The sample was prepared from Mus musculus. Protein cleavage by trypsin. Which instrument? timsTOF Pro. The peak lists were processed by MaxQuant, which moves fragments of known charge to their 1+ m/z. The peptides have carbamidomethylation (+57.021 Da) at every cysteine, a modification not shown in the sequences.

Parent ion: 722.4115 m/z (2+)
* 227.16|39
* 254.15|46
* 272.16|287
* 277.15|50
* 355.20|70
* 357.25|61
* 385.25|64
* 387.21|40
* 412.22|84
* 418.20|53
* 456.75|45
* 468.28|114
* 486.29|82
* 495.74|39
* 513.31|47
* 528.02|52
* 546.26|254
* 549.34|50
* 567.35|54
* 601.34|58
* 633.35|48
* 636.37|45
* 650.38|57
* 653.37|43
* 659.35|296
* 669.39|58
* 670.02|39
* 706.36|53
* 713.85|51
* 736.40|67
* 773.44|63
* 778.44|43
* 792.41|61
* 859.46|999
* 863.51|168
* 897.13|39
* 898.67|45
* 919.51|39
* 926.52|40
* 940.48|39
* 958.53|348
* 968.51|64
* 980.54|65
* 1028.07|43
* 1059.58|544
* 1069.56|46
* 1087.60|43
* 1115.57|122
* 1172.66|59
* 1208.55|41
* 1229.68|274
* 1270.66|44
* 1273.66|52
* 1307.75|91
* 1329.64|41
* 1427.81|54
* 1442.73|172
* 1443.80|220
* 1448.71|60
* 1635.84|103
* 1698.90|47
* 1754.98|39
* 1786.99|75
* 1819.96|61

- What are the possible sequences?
  TLGLTVSLIQDAGR
ID confidence: confident

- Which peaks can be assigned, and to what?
  y4 (418.20), y5 +Q (546.26), y6 +I (659.35), y8 +SL (859.46), y9 +V (958.53), y10 +T (1059.58), y11 +L (1172.66), y12 +G (1229.68), b3 +TLG (272.16), b4 +L (385.25), b5 +T (486.29), b3-H2O (254.15), b5-H2O (468.28), b6-H2O (567.35), a4 (357.25)

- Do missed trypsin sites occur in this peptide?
  Count: 0.

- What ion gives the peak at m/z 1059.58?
  The peak at m/z 1059.58 is assigned to y10, which represents the last 10 residues (TVSLIQDAGR), charge 1+.

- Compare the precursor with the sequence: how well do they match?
  Expected m/z 722.4119; deviation -0.6 ppm.

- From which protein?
  Peptidyl-tRNA hydrolase 2, mitochondrial (Ptrh2, Q8R2Y8), residues 137 to 150.